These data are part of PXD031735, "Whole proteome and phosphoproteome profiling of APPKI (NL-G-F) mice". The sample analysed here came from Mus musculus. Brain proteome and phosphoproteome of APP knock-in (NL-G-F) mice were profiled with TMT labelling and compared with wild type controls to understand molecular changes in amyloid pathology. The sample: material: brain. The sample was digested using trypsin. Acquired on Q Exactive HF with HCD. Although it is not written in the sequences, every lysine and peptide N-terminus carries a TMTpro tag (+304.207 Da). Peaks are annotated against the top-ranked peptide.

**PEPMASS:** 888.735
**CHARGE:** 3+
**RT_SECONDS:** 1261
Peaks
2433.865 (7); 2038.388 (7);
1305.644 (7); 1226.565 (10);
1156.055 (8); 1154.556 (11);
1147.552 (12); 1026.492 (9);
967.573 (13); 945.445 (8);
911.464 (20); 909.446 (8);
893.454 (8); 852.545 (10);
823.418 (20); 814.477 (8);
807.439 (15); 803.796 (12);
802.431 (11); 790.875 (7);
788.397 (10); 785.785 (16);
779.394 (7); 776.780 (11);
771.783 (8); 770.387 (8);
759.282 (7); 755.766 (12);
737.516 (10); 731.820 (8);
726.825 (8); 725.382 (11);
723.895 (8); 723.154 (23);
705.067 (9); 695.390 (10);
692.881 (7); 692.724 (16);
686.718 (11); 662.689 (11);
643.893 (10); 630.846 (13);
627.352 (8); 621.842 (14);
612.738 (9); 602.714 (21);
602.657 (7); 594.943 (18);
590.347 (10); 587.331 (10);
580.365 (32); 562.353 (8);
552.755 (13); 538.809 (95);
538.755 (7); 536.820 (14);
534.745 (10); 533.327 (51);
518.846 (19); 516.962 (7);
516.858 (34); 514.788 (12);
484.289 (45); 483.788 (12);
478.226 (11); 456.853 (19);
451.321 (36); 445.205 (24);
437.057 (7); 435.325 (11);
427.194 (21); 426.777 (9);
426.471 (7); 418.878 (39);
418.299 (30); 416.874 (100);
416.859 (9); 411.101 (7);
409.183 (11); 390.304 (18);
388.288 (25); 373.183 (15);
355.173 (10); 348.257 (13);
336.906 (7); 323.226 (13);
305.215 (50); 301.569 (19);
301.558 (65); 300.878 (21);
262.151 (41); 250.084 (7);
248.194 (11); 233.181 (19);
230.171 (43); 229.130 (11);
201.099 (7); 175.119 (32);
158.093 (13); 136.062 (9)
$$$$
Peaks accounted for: {"451.321": "y1", "580.365": "y2", "695.390": "y3", "911.464": "y5", "1026.492": "y6", "1226.565": "y8", "737.516": "b1", "852.545": "b2", "426.777": "b2++", "967.573": "b3", "484.289": "b3++", "562.353": "y2-H2O", "893.454": "y5-H2O", "587.331": "b5-H3PO4++", "305.215": "cleaved tag"}
Candidate sequences: {"KDDS(ph)HS(ph)AEDSEDEK": "highly likely, 85%"}
Molecular formula: C85[13C]21H171N21[15N]6O47P2
Theoretical neutral mass: 2663.1823 Da
Share of listed intensity explained: 17%
Protein's organism: Mus musculus
Measured neutral mass: 2663.183 Da